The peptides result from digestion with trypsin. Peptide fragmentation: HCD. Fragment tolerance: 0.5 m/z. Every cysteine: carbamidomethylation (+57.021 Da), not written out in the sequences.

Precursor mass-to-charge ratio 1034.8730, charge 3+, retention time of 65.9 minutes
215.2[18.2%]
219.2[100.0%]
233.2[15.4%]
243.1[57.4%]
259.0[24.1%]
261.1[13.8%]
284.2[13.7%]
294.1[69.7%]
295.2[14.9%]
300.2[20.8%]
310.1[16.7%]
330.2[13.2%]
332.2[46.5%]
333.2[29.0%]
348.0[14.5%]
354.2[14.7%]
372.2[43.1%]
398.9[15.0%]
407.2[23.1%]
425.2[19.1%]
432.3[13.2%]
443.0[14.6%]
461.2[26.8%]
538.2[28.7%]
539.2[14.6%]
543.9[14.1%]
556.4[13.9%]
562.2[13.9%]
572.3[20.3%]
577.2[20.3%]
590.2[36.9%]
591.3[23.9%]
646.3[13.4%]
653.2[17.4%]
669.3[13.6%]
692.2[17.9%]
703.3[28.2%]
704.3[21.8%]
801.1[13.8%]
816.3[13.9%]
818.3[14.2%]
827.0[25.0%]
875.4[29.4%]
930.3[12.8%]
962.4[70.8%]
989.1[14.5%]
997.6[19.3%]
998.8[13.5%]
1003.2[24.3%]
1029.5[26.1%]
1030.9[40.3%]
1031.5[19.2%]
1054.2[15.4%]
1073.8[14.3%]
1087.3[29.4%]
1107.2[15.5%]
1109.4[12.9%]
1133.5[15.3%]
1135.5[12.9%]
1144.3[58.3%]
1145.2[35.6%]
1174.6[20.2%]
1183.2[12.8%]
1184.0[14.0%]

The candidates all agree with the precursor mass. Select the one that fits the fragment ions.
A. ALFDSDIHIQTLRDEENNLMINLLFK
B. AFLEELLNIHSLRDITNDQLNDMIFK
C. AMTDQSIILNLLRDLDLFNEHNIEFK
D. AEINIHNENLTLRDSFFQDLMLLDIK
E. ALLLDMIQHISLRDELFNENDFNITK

Choice B (AFLEELLNIHSLRDITNDQLNDMIFK).

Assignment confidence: 99%
Annotated peaks: 294.1 [y2+], 407.2 [y3+], 538.2 [y4+], 653.2 [y5+], 1030.9 [y17++], 1087.3 [y18++], 1144.3 [y19++], 219.2 [b2+], 332.2 [b3+], 461.2 [b4+], 590.2 [b5+], 703.3 [b6+], 962.4 [y16++ or y24+++]